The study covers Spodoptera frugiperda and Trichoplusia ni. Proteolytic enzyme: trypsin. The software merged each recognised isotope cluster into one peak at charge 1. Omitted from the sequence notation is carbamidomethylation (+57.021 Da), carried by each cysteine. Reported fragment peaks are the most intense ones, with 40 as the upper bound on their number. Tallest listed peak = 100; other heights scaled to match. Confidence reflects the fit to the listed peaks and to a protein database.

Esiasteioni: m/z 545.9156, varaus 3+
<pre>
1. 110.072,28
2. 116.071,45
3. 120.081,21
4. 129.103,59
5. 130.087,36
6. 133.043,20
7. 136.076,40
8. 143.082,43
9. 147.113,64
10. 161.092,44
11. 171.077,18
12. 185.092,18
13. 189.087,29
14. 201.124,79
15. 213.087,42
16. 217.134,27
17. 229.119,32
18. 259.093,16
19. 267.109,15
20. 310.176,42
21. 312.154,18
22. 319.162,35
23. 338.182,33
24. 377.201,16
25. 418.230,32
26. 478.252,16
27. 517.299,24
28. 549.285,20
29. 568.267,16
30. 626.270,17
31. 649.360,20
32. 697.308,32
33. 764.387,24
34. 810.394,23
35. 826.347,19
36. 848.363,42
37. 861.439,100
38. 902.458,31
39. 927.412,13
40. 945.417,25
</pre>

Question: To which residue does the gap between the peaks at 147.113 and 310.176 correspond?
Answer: Measured gap 163.063 versus residue mass 163.063: a match to tyrosine (Y).

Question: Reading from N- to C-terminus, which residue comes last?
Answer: K (lysine).

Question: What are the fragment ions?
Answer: 147.113 y1 +K, 310.176 y2 +Y, 568.267 y4 +EE, 810.394 y6 +LE, 626.270 b5, 697.308 b6 +A, 826.347 b7 +E, 129.103 y1-H2O, 130.087 y1-NH3, 110.072 H immonium, 133.043 C(cam) immonium, 136.076 Y immonium

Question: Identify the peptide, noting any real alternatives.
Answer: KHEACAELEEEYK
ID confidence: 99%

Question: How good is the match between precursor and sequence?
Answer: theoretical_mz=545.9155; error=+0.2 ppm.

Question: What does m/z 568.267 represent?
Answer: At m/z 568.267 the ion is y4, which denotes the last 4 residues (EEYK), charge 1+.